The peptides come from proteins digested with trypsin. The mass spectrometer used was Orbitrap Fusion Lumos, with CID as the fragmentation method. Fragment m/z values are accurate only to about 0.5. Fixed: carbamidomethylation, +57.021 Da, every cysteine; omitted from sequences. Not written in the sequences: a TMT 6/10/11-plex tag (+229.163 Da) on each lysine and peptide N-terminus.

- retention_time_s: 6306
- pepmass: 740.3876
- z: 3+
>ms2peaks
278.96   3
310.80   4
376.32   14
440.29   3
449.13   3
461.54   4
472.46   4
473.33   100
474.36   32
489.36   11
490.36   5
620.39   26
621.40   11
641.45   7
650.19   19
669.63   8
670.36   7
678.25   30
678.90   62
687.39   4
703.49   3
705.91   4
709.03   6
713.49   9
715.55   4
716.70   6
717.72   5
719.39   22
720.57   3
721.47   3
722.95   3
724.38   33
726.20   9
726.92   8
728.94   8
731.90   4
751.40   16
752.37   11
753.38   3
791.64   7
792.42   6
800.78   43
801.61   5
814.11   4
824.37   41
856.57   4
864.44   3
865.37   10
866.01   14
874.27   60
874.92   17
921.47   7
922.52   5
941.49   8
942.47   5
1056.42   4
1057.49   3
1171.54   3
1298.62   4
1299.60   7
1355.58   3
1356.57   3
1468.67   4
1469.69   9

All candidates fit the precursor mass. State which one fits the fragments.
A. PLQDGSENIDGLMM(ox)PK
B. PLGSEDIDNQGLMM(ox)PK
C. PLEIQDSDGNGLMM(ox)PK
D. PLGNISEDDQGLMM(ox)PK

Answer: B, PLGSEDIDNQGLMM(ox)PK.

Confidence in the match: firm
Peak assignments: {"y3^2+": 310.80, "y1": 376.32, "b2": 440.29, "y2": 473.33, "y2 iso1": 474.36, "y3": 620.39, "y3 iso1": 621.40, "b10^2+": 650.19, "b11^2+": 678.25, "y10-H2O^2+": 687.39, "b5": 713.49, "b12-H2O^2+": 726.20, "y4": 751.40, "b13^2+": 800.78, "y5": 864.44, "b14-H2O^2+ or b14-NH3^2+": 865.37, "b14^2+": 874.27, "y6": 921.47, "b7": 941.49, "b7 iso1": 942.47, "b8": 1056.42, "b8 iso1": 1057.49, "b10": 1298.62, "b11": 1355.58, "b12": 1468.67}